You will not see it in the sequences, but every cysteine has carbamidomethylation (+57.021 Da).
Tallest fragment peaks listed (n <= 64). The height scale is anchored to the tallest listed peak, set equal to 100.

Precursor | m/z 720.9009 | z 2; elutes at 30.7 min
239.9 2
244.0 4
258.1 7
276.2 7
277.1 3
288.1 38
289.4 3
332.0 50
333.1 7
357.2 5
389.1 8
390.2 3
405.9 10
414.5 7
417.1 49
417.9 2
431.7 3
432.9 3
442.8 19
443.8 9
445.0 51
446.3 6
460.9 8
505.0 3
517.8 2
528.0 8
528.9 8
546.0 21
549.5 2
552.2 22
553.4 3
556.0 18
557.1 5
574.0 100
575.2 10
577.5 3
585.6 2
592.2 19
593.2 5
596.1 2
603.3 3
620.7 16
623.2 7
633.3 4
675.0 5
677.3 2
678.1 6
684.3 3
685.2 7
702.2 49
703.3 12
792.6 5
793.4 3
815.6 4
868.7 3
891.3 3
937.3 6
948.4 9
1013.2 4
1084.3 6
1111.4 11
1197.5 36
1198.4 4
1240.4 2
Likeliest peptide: SLEYGVNHLALPK
How sure: good, 90%
Mods: none
Mass error: +6.9 ppm
Bond coverage: 8 of 12
Residues the ladder does not order: V6-L9, P12-K13
Ions assigned:
  244.0 y2+
  357.2 y3+
  556.0 y10++
  620.7 y11++
  677.3 y12++
  891.3 y8+
  948.4 y9+
  1013.2 b9+
  1084.3 b10+
  1111.4 y10+
  1197.5 b11+
  1198.4 b11+ iso1

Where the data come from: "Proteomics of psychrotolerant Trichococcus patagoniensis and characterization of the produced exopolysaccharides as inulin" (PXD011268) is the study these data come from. Sample species: Trichococcus patagoniensis. Conditions of this sample: strain: DSM 18806T; material: cells; treatment: growth at 0 °C; extract: French press lysate, in-gel tryptic digest; fraction: gel slice a. Protease used: trypsin. Mass spectrometer: LTQ Orbitrap. Fragmentation method: CID. Fragments were measured at unit resolution, so match them within 0.5 m/z.